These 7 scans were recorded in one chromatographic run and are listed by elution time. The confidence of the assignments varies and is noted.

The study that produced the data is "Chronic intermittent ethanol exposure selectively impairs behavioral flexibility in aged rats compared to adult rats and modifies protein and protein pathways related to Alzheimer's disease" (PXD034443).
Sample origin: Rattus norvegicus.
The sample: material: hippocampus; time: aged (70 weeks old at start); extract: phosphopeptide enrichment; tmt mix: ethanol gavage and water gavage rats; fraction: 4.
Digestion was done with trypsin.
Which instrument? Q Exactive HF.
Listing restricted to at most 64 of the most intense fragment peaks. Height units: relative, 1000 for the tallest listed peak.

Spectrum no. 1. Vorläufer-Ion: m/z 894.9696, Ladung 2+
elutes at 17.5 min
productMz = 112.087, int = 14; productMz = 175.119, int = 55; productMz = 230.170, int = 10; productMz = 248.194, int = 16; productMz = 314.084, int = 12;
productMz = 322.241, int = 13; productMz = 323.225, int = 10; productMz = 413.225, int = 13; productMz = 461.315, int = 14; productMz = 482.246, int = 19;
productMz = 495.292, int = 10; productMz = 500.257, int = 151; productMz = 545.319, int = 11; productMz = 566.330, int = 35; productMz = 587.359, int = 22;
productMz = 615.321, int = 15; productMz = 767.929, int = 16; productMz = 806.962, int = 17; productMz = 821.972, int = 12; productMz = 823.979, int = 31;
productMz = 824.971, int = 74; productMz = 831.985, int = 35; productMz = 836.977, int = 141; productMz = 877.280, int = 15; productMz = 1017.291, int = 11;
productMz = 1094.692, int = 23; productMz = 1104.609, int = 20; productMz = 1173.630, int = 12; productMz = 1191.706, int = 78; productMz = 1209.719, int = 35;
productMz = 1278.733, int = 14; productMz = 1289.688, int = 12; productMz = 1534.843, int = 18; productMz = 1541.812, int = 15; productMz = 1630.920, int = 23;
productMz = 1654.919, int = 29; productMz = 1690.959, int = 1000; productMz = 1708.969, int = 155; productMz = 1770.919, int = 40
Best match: [TMTpro]-RGS[Phospho]GK[TMTpro]DSHTR
Confidence: 98%
Alternatives: none
Ion assignments: 112.087 (imm R-17) | 175.119 (y1) | 413.225 (y3) | 461.315 (b1) | 482.246 (y4-18) | 500.257 (y4) | 587.359 (b3-98) | 1104.609 (y7) | 1173.630 (y8-98) | 1191.706 (b6-98) | 1278.733 (b7-98) | 1289.688 (b6)

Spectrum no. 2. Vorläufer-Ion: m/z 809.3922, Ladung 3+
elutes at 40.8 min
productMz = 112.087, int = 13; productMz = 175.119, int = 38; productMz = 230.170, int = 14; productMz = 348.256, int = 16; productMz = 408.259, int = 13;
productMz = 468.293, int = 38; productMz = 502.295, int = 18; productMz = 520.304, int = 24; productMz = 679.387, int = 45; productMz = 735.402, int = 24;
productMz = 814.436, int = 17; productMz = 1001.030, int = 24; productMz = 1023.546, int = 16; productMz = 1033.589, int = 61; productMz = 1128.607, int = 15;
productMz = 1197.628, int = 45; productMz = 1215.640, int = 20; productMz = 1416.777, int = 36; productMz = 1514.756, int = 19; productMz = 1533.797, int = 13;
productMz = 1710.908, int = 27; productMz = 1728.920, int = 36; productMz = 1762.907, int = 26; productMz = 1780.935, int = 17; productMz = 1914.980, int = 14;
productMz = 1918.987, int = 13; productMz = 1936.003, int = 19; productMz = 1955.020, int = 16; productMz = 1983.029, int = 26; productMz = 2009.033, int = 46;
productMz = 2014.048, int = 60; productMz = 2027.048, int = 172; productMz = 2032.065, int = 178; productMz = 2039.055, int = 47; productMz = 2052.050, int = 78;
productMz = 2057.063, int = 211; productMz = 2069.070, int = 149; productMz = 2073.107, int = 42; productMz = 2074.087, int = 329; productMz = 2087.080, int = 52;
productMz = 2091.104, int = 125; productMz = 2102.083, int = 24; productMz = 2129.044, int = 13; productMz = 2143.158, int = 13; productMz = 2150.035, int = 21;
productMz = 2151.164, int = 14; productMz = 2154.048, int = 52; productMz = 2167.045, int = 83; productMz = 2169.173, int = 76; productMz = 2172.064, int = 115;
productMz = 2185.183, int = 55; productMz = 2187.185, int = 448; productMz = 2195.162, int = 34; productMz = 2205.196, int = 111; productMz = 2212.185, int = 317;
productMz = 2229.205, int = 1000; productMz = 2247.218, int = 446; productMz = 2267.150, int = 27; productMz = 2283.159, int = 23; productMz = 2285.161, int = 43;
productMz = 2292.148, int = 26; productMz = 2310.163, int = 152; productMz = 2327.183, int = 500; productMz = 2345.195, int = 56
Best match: [TMTpro]-GGTPAGS[Phospho]TRGS[Phospho]PTRPNPPVR
Confidence: 50%
Alternatives: [TMTpro]-GGT[Phospho]PAGSTRGS[Phospho]PTRPNPPVR (25%)
Positional isomers that this scan does not fully resolve.
Ion assignments (best match): 112.087 (imm R-17) | 175.119 (y1) | 468.293 (y4) | 502.295 (b3-18) | 520.304 (b3) | 679.387 (y6) | 814.436 (b7-98) | 1033.589 (y9) | 1128.607 (b10-98) | 1416.777 (y13-98) | 1514.756 (y13)

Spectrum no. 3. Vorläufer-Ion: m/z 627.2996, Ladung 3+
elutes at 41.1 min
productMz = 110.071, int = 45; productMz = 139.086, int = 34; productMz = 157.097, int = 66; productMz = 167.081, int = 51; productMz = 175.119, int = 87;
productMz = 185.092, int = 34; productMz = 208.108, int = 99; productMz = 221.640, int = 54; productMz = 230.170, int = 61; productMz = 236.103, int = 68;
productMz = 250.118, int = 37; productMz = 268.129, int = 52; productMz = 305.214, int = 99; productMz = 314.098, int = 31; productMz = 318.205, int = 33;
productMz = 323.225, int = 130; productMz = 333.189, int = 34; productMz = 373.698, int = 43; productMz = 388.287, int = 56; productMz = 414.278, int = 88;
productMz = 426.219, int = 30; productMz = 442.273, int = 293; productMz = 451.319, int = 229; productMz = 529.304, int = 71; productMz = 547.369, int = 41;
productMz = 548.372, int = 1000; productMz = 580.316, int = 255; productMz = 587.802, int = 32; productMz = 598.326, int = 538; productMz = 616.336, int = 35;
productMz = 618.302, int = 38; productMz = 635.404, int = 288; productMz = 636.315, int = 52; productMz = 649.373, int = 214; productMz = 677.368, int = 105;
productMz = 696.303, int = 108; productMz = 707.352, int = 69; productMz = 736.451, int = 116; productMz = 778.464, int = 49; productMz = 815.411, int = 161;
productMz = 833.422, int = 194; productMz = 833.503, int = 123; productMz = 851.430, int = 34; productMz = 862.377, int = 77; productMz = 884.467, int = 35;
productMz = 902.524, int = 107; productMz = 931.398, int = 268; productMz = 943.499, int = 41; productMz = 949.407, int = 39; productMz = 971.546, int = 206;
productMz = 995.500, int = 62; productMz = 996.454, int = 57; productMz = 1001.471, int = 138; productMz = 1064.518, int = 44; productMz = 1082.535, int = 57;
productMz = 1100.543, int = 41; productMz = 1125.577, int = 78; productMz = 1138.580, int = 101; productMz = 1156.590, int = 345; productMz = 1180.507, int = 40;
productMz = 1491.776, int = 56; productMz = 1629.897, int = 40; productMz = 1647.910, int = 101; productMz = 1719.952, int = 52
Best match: [TMTpro]-HSS[Phospho]PSS[Phospho]PTSPK[TMTpro]
Confidence: 65%
Alternatives: [TMTpro]-HSS[Phospho]PS[Phospho]SPTSPK[TMTpro] (15%); [TMTpro]-HSSPS[Phospho]S[Phospho]PTSPK[TMTpro] (15%)
Positional isomers that this scan does not fully resolve.
Ion assignments (best match): 110.071 (imm H) | 157.097 (internal PS-28) | 167.081 (internal PS-18) | 185.092 (internal PS) | 221.640 (b1^2) | 305.214 (tag ion) | 318.205 (y3^2) | 414.278 (a1) | 442.273 (b1) | 451.319 (y1) | 529.304 (b2) | 548.372 (y2) | 598.326 (b3-98) | 635.404 (y3) | 696.303 (b3) | 736.451 (y4) | 833.503 (y5) | 862.377 (b5-18) | 902.524 (y6-98) | 949.407 (b6-98)

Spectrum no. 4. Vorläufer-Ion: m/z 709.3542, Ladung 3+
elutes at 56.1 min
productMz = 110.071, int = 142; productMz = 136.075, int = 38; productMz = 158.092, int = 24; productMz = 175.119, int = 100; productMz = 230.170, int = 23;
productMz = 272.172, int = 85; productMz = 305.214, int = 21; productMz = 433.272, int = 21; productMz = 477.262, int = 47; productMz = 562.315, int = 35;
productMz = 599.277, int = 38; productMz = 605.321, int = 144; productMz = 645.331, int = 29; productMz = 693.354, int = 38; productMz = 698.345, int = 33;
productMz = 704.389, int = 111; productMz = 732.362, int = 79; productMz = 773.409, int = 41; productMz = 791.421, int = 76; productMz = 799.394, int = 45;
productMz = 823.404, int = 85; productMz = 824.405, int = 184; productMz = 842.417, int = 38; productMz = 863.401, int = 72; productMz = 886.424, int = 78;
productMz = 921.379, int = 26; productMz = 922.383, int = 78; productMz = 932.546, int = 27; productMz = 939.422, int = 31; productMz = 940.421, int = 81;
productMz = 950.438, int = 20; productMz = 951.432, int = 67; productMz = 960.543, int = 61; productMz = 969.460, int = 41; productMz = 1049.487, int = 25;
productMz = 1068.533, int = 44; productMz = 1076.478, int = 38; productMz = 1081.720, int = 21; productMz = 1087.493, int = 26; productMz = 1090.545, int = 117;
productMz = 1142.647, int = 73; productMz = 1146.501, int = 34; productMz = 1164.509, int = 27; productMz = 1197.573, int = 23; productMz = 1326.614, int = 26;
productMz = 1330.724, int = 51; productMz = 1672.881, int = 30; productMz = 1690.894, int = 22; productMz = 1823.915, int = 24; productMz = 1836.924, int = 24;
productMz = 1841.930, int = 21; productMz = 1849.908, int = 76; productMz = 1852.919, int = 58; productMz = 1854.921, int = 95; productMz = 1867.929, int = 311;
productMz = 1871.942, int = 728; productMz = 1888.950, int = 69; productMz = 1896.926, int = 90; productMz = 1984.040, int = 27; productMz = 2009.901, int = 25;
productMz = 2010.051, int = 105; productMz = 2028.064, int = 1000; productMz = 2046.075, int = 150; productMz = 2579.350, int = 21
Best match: [TMTpro]-QIREEVT[Phospho]STVSSSYR
Confidence: 90%
Alternatives: none
Ion assignments: 136.075 (imm Y) | 158.092 (y1-17) | 175.119 (y1) | 305.214 (tag ion) | 433.272 (b1) | 599.277 (y5) | 698.345 (y6) | 799.394 (y7) | 842.417 (b12-18^2) | 886.424 (y8) | 932.546 (a5) | 960.543 (b5) | 969.460 (y9-98) | 1068.533 (y10-98) | 1142.647 (b7-98) | 1197.573 (y11-98) | 1326.614 (y12-98) | 1330.724 (b9-98) | 1690.894 (b13-98)

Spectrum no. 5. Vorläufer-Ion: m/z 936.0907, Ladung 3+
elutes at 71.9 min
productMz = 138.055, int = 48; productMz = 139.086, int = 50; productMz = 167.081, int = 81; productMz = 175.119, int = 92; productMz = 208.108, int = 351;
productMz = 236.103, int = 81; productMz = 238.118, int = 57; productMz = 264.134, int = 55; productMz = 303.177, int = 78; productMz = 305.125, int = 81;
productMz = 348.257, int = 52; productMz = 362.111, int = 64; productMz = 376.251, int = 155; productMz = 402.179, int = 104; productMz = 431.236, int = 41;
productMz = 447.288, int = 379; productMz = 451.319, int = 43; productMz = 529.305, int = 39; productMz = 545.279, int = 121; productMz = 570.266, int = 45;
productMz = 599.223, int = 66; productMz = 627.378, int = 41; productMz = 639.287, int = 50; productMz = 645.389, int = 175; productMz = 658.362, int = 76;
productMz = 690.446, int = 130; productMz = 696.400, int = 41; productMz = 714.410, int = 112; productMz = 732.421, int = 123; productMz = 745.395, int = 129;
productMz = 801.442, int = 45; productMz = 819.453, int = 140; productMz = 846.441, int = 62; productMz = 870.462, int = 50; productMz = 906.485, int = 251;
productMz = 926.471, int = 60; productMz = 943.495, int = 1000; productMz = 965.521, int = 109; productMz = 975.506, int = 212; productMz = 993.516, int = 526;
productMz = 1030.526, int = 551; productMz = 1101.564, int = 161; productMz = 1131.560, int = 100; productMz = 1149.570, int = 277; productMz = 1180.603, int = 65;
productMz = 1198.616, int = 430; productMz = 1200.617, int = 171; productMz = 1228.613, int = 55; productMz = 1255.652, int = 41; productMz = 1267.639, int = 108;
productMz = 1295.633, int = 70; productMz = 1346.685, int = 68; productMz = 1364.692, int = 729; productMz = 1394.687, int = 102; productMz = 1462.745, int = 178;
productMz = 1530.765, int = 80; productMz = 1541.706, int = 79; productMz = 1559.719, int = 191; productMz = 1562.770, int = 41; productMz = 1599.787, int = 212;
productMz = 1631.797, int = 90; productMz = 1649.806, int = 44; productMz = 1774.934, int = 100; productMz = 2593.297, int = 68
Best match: [TMTpro]-AAPTSSSSSS[Phospho]PPS[Phospho]PASPTSLNQGAR
Confidence: 95%
Alternatives: none
Ion assignments: 175.119 (y1) | 303.177 (y3) | 348.257 (a1) | 362.111 (internal S[Phospho]PP) | 376.251 (b1) | 431.236 (y4) | 447.288 (b2) | 545.279 (y5) | 627.378 (b4-18) | 645.389 (b4) | 658.362 (y6) | 714.410 (b5-18) | 732.421 (b5) | 745.395 (y7) | 801.442 (b6-18) | 819.453 (b6) | 846.441 (y8) | 906.485 (b7) | 926.471 (y9-17) | 943.495 (y9) | 965.521 (a8) | 975.506 (b8-18) | 993.516 (b8) | 1030.526 (y10) | 1101.564 (y11) | 1149.570 (b10-98) | 1180.603 (y12-18) | 1198.616 (y12) | 1267.639 (y13-98) | 1364.692 (y14-98) | 1541.706 (y15-18) | 1559.719 (y15)

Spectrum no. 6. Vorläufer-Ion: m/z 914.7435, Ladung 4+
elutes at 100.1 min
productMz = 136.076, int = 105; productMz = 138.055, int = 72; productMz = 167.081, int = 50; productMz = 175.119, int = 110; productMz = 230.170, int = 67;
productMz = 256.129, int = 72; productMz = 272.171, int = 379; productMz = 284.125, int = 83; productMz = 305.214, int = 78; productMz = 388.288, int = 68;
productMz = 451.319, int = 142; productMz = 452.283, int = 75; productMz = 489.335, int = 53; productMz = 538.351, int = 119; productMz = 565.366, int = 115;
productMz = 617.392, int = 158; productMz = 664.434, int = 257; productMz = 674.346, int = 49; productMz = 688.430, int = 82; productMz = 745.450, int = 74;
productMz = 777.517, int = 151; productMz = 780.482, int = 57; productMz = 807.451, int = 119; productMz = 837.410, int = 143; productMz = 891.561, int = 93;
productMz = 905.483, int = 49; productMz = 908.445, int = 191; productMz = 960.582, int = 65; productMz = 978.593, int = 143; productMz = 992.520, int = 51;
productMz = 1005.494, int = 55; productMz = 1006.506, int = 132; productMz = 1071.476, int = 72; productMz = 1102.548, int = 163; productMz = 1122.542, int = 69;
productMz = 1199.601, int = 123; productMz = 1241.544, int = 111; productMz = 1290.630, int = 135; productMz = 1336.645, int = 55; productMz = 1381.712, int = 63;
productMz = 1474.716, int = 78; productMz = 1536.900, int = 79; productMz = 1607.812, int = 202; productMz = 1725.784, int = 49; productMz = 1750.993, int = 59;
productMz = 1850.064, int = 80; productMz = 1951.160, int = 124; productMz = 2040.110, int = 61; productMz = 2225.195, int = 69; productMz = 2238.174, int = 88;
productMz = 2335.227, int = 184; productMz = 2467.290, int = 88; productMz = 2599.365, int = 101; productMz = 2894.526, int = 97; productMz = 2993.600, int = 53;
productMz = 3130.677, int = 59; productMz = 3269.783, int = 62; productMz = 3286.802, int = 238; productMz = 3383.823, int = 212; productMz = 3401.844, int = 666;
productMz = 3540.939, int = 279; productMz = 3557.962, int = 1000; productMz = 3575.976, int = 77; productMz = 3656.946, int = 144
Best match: [TMTpro]-FIVLNSLNQNAK[TMTpro]PEGSEQAELGRLS[Phospho]PR
Confidence: 98%
Alternatives: none
Ion assignments: 175.119 (y1) | 272.171 (y2) | 284.125 (internal PEG) | 305.214 (tag ion) | 452.283 (b1) | 565.366 (b2) | 664.434 (b3) | 777.517 (b4) | 780.482 (y7-98) | 891.561 (b5) | 960.582 (b6-18) | 978.593 (b6) | 1381.712 (y13-98) | 1607.812 (y15-98) | 1951.160 (b12) | 2040.110 (y16-98) | 2225.195 (y18-98) | 2467.290 (y20-98) | 2894.526 (y24-98) | 2993.600 (y25-98) | 3286.802 (b25-98)

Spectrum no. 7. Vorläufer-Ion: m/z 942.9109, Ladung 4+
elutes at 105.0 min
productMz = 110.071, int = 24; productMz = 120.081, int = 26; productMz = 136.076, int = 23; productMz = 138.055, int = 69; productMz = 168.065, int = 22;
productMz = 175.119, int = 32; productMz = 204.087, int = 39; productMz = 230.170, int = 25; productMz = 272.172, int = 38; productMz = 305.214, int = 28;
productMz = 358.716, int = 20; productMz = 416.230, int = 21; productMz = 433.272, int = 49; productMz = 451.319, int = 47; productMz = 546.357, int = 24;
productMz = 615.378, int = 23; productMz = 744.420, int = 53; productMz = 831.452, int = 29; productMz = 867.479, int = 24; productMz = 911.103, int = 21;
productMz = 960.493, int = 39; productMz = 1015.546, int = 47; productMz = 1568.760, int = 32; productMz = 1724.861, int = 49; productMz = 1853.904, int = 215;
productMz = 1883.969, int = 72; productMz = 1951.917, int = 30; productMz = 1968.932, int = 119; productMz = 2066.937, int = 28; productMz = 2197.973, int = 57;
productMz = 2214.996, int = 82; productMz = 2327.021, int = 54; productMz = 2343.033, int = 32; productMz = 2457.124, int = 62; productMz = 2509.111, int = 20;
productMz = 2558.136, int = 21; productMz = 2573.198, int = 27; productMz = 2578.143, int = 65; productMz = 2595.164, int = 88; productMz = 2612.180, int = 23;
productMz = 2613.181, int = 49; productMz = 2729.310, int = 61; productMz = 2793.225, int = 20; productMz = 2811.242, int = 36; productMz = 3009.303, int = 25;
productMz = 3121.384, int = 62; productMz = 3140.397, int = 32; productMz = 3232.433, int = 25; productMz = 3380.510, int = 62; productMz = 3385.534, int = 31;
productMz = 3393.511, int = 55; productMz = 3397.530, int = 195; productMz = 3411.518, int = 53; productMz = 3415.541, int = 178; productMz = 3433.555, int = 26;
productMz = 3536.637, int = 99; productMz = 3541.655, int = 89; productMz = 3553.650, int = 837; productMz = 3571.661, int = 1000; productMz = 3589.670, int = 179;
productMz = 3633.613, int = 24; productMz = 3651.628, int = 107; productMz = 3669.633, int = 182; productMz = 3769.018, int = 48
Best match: [TMTpro]-QLS[Phospho]ESES[Phospho]SLEMDDERYFNEMSAQGLRPR
Confidence: 40%
Alternatives: [TMTpro]-QLS[Phospho]ESESS[Phospho]LEMDDERYFNEMSAQGLRPR (40%); [TMTpro]-QLSES[Phospho]ESS[Phospho]LEMDDERYFNEMSAQGLRPR (5%); [TMTpro]-QLSES[Phospho]ES[Phospho]SLEMDDERYFNEMSAQGLRPR (5%)
Positional isomers that this scan does not fully resolve.
Ion assignments (best match): 120.081 (imm F) | 136.076 (imm Y) | 175.119 (y1) | 272.172 (y2) | 305.214 (tag ion) | 433.272 (b1) | 546.357 (b2) | 615.378 (b3-98) | 744.420 (b4-98) | 831.452 (b5-98) | 867.479 (y8-17) | 960.493 (b6-98) | 1015.546 (y9) | 1568.760 (y13) | 1724.861 (y14) | 1853.904 (y15) | 1951.917 (y16-17) | 1968.932 (y16) | 2066.937 (y17-17) | 2197.973 (y18-17) | 2214.996 (y18) | 2327.021 (y19-17) | 2457.124 (y20) | 2613.181 (y22-98)